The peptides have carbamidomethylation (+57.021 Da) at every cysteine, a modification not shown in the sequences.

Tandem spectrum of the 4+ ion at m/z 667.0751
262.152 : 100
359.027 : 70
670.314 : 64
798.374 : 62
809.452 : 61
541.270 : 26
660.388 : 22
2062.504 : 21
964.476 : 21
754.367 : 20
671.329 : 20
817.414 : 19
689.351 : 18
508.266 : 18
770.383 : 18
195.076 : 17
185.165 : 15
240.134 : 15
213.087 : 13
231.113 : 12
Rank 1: RDPTAEQFQEELEKFQQAIDSR (90%)
Modifications: none | Bonds covered: 7 of 21 | Protein match: Caspase-14 (CASP14, P31944) | Position in protein: 54-75 | Observed mass: 2664.271 Da | Residues the ladder does not order: R1-A5, F8-K14, Q17-D20, S21-R22
Peak labels: 213.087 -> internal DP | 262.152 -> y2 | 541.270 -> b5 | 670.314 -> b6 | 689.351 -> y6 | 770.383 -> a7 | 798.374 -> b7 | 817.414 -> y7 | 964.476 -> y8

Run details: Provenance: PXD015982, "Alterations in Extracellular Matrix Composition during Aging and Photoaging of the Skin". Source organism: Homo sapiens. The digestion used trypsin. Mass spectrometer: LTQ Orbitrap Velos.